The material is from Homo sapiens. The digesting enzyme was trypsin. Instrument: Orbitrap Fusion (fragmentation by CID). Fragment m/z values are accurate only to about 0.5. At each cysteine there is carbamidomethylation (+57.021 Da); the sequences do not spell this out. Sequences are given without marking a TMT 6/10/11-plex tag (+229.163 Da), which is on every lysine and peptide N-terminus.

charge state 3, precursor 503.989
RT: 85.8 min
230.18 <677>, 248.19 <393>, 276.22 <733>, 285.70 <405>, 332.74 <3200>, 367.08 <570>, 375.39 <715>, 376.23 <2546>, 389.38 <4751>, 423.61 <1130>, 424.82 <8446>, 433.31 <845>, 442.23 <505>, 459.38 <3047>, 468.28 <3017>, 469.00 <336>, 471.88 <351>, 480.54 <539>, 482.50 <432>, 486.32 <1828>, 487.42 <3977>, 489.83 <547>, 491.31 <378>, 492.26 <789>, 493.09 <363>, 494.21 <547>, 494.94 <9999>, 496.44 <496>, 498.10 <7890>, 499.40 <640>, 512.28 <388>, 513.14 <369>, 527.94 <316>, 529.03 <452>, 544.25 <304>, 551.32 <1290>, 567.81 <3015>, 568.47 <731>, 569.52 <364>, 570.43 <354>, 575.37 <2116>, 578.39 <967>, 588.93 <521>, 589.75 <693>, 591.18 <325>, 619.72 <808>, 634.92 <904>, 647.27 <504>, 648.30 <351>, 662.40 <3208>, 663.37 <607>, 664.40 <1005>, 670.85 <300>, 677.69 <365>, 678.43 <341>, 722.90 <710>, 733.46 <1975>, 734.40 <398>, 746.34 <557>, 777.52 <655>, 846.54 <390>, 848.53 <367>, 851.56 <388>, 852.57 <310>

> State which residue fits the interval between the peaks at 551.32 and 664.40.
Gap of 113.08 observed, consistent with residue mass 113.08 for leucine or isoleucine (L/I).

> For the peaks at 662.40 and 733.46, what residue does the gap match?
The peaks are 71.06 apart, matching alanine (A) with residue mass 71.04.

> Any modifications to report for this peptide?
Negative.

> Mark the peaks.
b4^2 (332.74), y1 (376.23), b5^2 (389.38), y6^2 (423.61), b6^2 (424.82), b7-H2O^2 (459.38), b7^2 (468.28), y2-H2O (486.32), b8-H2O^2 (494.94), precursor-H2O^3 (498.10), b3 (551.32), b9^2 (567.81), y3 (575.37), y4 (662.40), y4 iso1 (663.37), b4 (664.40), y5 (733.46), y5 iso1 (734.40), b5 (777.52), y6 (846.54), b6 (848.53)

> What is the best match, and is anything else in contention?
LAHLLASAQK (confidence 0.99)